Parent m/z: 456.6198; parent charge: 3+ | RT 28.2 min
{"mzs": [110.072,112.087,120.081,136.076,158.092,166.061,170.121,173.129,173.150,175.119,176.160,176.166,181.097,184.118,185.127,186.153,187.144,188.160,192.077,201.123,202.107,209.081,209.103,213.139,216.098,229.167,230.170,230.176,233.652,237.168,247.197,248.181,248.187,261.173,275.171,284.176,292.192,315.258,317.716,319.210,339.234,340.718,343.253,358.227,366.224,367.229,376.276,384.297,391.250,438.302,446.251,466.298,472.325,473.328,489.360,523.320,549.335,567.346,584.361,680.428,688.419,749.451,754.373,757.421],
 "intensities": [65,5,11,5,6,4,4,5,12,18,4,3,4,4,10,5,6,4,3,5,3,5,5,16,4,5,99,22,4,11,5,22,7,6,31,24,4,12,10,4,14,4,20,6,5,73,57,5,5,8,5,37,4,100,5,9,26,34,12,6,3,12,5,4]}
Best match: [TMT6plex]-HVTLSQPK[TMT6plex] - 98%
Elemental formula: C56[13C]8H108N14[15N]2O16 | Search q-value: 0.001 | Protein: Beta-2-microglobulin (B2M, P61769) | Protein positions: 104-111 | Protein's organism: Homo sapiens
Identified fragments:
ion	m/z
y2	473.328
whole tag	230.170
b1	367.229
imm. H	110.072
y1	376.276
b2	466.298
b3	567.346
b3-H2O++	275.171
b3-H2O	549.335
b3++	284.176
a1	339.234
y3-NH3	584.361
b5-H2O	749.451
y2++	237.168
a2	438.302
b4	680.428
internal VT	201.123
internal VT-CO	173.129
internal SQ	216.098
b1++	184.118
b4++	340.718
b2++	233.652
y4	688.419

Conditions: Sample species: Homo sapiens. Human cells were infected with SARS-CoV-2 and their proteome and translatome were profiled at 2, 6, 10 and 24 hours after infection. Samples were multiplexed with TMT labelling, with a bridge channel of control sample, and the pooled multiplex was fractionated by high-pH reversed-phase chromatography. Sample conditions: run type: fraction series; material: cells; fraction: 8. Digestion: trypsin. Spectra were recorded on Q Exactive HF using HCD fragmentation.